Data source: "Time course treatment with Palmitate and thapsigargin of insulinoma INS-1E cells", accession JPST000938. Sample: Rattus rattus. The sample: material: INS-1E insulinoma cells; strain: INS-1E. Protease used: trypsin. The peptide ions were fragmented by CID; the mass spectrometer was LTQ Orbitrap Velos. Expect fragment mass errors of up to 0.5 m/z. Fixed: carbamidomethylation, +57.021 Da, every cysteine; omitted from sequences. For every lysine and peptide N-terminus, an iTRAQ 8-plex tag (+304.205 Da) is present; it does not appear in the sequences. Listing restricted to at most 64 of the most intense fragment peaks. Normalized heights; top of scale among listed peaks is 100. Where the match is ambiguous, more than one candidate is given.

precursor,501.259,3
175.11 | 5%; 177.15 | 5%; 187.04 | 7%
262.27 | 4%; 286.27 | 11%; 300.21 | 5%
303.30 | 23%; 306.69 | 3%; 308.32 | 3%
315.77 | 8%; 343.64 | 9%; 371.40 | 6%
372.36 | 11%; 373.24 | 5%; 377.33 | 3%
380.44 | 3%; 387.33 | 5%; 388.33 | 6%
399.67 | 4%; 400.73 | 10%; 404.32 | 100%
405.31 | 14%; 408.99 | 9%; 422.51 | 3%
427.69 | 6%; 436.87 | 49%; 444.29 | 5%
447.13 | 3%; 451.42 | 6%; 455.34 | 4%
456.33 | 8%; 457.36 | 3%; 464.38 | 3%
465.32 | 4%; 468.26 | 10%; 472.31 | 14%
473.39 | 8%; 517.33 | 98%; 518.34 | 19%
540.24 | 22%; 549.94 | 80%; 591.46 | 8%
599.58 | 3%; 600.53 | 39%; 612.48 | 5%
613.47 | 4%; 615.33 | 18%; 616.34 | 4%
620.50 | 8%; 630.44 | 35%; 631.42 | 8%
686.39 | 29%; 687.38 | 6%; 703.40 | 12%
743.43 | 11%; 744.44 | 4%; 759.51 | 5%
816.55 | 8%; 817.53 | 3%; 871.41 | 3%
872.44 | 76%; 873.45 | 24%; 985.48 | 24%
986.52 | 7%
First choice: DPGGAGGAITASSH
Estimated probability: 90%
Alternative assignments: none
Theoretical neutral mass: 1500.7475 Da | Backbone bonds with an ion: 7 of 13 | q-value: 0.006 | Precursor neutral mass: 1500.755 Da
Matched peaks: 517.33 b2, 630.44 b12^2, 686.39 y7, 985.48 y12, 518.34 b2 iso1, 615.33 y6, 372.36 y8^2, 743.43 y8, 400.73 y9^2, 343.64 y7^2, 408.99 b7^2, 816.55 b7, 986.52 y12 iso1, 687.38 y7 iso1, 759.51 b6, 444.29 b8^2, 616.34 y6 iso1, 744.44 y8 iso1, 871.41 y10, 817.53 b7 iso1